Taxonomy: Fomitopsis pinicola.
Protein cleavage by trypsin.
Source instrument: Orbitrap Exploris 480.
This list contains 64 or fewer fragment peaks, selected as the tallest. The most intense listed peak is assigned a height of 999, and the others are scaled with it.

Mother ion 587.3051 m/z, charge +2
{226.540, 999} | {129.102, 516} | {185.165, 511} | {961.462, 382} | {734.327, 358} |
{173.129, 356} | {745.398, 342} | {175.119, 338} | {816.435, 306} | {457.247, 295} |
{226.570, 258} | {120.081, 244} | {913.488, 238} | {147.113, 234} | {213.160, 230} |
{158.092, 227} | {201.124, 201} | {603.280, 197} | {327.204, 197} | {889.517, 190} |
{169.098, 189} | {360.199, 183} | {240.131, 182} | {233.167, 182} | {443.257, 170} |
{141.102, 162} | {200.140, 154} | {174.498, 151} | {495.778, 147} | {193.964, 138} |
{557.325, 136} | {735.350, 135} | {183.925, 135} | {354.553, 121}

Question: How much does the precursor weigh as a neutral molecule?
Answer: Neutral mass = 2 × (m/z − 1.00728) = 1172.596 Da.

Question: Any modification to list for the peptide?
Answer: None to report.

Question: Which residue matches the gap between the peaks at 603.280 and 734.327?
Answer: The peaks are 131.047 apart, matching methionine (M) with residue mass 131.040.

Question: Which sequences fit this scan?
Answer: IVNLMAGDANR [0.99]

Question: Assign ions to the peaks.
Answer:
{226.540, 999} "?" | {129.102, 516} "?" | {185.165, 511} "a2" | {961.462, 382} "y9" | {734.327, 358} "y7" |
{173.129, 356} "?" | {745.398, 342} "?" | {175.119, 338} "y1" | {816.435, 306} "?" | {457.247, 295} "?" |
{226.570, 258} "?" | {120.081, 244} "?" | {913.488, 238} "?" | {147.113, 234} "?" | {213.160, 230} "b2" |
{158.092, 227} "y1-NH3" | {201.124, 201} "?" | {603.280, 197} "y6" | {327.204, 197} "b3" | {889.517, 190} "?" |
{169.098, 189} "?" | {360.199, 183} "y3" | {240.131, 182} "?" | {233.167, 182} "?" | {443.257, 170} "?" |
{141.102, 162} "?" | {200.140, 154} "?" | {174.498, 151} "?" | {495.778, 147} "?" | {193.964, 138} "?" |
{557.325, 136} "?" | {735.350, 135} "?" | {183.925, 135} "?" | {354.553, 121} "?"